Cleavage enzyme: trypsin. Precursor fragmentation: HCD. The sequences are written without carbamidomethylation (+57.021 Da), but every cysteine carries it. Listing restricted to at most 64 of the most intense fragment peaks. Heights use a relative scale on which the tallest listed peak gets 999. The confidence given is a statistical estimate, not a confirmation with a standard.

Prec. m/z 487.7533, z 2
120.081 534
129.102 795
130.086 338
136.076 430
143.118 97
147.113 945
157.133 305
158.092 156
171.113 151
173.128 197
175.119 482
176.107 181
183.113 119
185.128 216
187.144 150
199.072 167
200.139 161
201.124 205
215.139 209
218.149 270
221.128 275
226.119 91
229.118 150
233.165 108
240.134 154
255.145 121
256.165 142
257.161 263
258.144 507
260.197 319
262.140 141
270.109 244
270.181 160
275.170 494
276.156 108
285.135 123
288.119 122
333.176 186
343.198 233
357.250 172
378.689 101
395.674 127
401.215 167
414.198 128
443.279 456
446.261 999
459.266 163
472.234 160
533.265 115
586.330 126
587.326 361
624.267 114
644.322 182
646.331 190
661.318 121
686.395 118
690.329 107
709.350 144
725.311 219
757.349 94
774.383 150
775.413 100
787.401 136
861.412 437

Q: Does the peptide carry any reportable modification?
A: The answer is no.

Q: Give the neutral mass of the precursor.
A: A neutral mass of 973.492 Da follows from (m/z − 1.00728) × 2.

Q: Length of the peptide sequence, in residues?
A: Its length is 8 residues.

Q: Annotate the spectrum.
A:
- y(1)-H2O, 129.102
- y(1)-NH3, 130.086
- y(1), 147.113
- a(2), 173.128
- b(2)-H2O, 183.113
- b(2), 201.124
- y(2), 260.197
- y(3), 357.250
- y(6)-H2O^2, 378.689
- y(6)-NH3, 757.349
- y(6), 774.383
- y(7), 861.412

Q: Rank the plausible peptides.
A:
#1 LSQECPIK (99%)

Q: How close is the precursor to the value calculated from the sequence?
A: The calculated m/z equals 487.7524; accordingly, the error equals +1.8 ppm.